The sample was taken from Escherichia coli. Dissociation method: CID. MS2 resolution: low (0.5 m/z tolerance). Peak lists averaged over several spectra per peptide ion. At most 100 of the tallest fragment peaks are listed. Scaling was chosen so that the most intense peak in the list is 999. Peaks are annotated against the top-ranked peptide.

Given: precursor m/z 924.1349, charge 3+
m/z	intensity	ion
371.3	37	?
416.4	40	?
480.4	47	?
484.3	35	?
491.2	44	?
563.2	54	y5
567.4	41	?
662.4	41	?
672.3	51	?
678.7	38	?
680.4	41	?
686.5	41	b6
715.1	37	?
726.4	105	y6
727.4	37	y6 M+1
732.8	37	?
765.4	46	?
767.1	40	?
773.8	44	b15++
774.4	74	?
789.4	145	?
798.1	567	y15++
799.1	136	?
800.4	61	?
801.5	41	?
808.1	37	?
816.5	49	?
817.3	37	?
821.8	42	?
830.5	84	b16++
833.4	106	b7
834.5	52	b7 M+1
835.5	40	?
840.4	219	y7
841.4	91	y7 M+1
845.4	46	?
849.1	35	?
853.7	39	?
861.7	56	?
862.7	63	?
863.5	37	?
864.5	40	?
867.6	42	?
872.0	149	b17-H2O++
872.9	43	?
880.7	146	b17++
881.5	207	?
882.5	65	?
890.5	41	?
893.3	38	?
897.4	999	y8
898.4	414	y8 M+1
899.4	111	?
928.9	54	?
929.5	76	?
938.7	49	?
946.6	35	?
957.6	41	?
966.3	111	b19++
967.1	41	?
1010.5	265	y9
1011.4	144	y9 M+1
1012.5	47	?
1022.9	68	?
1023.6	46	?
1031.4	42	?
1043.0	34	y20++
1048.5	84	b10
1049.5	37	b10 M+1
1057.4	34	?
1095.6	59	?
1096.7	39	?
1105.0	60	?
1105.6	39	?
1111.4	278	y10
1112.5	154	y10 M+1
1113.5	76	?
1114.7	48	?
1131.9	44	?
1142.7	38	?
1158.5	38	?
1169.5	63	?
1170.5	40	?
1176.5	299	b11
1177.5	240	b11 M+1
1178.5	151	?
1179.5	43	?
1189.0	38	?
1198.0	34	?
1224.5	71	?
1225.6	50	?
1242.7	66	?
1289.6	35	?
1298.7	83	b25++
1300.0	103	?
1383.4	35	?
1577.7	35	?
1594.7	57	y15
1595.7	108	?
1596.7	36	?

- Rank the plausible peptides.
  M[Oxidation]TKPIVFSGAQPSGELTIGNYM[Oxidation]GALR
Reliability: 99%
Not ruled out: -

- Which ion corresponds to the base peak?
  That's y8 at m/z 897.4, in other words the last 8 residues (GNYMGALR), charge 1+.

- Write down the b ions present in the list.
  b6, b7, b10, b11, b15, b16, b17, b19 and b25.